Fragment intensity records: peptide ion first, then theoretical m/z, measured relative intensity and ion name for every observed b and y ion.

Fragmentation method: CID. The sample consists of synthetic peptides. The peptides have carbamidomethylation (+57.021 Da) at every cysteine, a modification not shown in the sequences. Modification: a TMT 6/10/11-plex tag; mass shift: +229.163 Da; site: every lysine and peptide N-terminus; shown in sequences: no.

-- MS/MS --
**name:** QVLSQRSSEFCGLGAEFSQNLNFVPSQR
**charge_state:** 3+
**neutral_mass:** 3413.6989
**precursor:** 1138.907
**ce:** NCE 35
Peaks
* (358.23, 4) "b1"
* (457.30, 8) "b2"
* (471.29, 4) "b6^2"
* (487.26, 53) "y4"
* (558.32, 2) "b8^2"
* (570.38, 9) "b3"
* (586.33, 13) "y5"
* (622.84, 8) "b9^2"
* (657.41, 4) "b4"
* (696.38, 6) "b10^2"
* (733.40, 13) "y6"
* (776.39, 8) "b11^2"
* (785.47, 6) "b5"
* (804.90, 17) "b12^2"
* (818.91, 4) "y14^2"
* (847.44, 26) "y7"
* (861.45, 17) "b13^2"
* (889.96, 25) "b14^2"
* (925.48, 21) "b15^2"
* (932.47, 2) "y17^2"
* (941.57, 4) "b6"
* (960.53, 15) "y8"
* (990.00, 60) "b16^2"
* (1012.49, 9) "y18^2"
* (1028.60, 8) "b7"
* (1063.53, 19) "b17^2"
* (1074.57, 57) "y9"
* (1086.02, 30) "y19^2"
* (1107.05, 100) "b18^2"
* (1115.64, 17) "b8"
* (1171.08, 9) "b19^2"
* (1194.06, 4) "y21^2"
* (1202.63, 9) "y10"
* (1228.10, 17) "b20^2"
* (1237.57, 2) "y22^2"
* (1244.68, 11) "b9"
* (1284.64, 30) "b21^2"
* (1289.66, 21) "y11"
* (1315.62, 6) "y23^2"
* (1341.66, 34) "b22^2"
* (1379.65, 6) "y24^2"
* (1391.75, 8) "b10"
* (1415.20, 43) "b23^2"
* (1423.17, 11) "y25^2"
* (1436.73, 26) "y12"
* (1464.73, 66) "b24^2"
* (1479.71, 30) "y26^2"
* (1513.26, 4) "b25^2"
* (1529.25, 15) "y27^2"
* (1551.78, 6) "b11"
* (1556.77, 4) "b26^2"
* (1565.77, 13) "y13"
* (1608.80, 4) "b12"
* (1620.80, 13) "b27^2"
* (1636.81, 4) "y14"
* (1693.83, 17) "y15"
* (1721.88, 11) "b13"
* (1778.91, 2) "b14"
* (1806.91, 2) "y16"
* (1849.94, 4) "b15"
* (1863.93, 4) "y17"
* (1978.99, 6) "b16"

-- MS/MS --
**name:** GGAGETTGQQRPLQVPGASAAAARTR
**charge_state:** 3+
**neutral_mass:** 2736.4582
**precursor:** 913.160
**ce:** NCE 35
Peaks
* (415.25, 4) "b3"
* (514.78, 4) "y11^2"
* (601.31, 16) "b5"
* (636.83, 12) "b11^2"
* (685.35, 4) "b12^2"
* (733.42, 8) "y15^2"
* (803.45, 4) "y8"
* (805.93, 28) "b14^2"
* (811.47, 4) "y16^2"
* (855.46, 100) "b15^2"
* (860.43, 12) "b8"
* (875.50, 8) "y17^2"
* (932.50, 4) "b17^2"
* (968.02, 12) "b18^2"
* (988.49, 8) "b9"
* (1011.53, 12) "b19^2"
* (1028.56, 12) "y11"
* (1047.05, 4) "b20^2"
* (1069.08, 24) "y21^2"
* (1082.57, 8) "b21^2"
* (1116.55, 8) "b10"
* (1118.09, 8) "b22^2"
* (1153.61, 12) "b23^2"
* (1162.11, 4) "y23^2"
* (1231.66, 12) "b24^2"
* (1255.69, 4) "y13"
* (1272.65, 4) "b11"
* (1282.18, 24) "b25^2"
* (1465.82, 8) "y15"

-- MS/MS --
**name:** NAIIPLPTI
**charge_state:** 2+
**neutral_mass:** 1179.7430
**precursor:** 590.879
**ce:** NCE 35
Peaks
* (233.15, 2) "y2"
* (330.20, 57) "y3"
* (443.29, 8) "y4"
* (528.33, 7) "b3"
* (540.34, 98) "y5"
* (641.42, 100) "b4"
* (653.42, 7) "y6"
* (851.56, 98) "b6"

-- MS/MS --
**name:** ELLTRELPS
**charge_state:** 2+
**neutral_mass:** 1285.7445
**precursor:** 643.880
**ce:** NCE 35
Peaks
* (203.10, 15) "y2"
* (301.17, 4) "y5^2"
* (316.19, 2) "y3"
* (351.69, 1) "y6^2"
* (359.21, 22) "b1"
* (408.23, 5) "y7^2"
* (421.77, 22) "b5^2"
* (445.23, 1) "y4"
* (472.30, 53) "b2"
* (486.29, 92) "b6^2"
* (542.83, 100) "b7^2"
* (585.38, 22) "b3"
* (591.36, 47) "b8^2"
* (601.33, 18) "y5"
* (686.43, 11) "b4"
* (702.38, 12) "y6"
* (815.46, 19) "y7"
* (842.53, 2) "b5"
* (928.55, 33) "y8"
* (971.57, 7) "b6"
* (1084.66, 26) "b7"